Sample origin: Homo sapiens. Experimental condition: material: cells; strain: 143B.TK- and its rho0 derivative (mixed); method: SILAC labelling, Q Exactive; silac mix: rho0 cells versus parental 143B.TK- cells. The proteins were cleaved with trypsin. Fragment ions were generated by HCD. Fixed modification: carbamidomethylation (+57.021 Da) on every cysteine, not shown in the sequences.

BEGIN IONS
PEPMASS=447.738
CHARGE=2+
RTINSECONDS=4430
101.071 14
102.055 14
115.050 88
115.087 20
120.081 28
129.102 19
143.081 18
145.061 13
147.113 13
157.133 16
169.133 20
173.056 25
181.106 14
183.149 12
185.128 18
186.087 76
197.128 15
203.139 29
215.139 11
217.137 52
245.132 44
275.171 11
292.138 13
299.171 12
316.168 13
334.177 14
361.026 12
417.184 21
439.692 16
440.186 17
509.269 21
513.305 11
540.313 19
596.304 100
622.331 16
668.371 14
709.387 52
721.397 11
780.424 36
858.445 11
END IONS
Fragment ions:
m/z 147.113: y1+ +K
m/z 275.171: y2+ +Q
m/z 509.269: y4+ +SF
m/z 596.304: y5+ +S
m/z 709.387: y6+ +L
m/z 780.424: y7+ +A
m/z 115.050: b1+ +[+43.0058]-A
m/z 186.087: b2+ +A
m/z 299.171: b3+ +L
m/z 129.102: y1-H2O+
m/z 157.133: internal AL-CO
m/z 185.128: internal AL
m/z 101.071: imm Q
m/z 120.081: imm F
Top hit: [+43.0058]-AALSSFQK, 0.99
PTMs: carbamylation on the N-terminus | Bonds covered: 6 of 7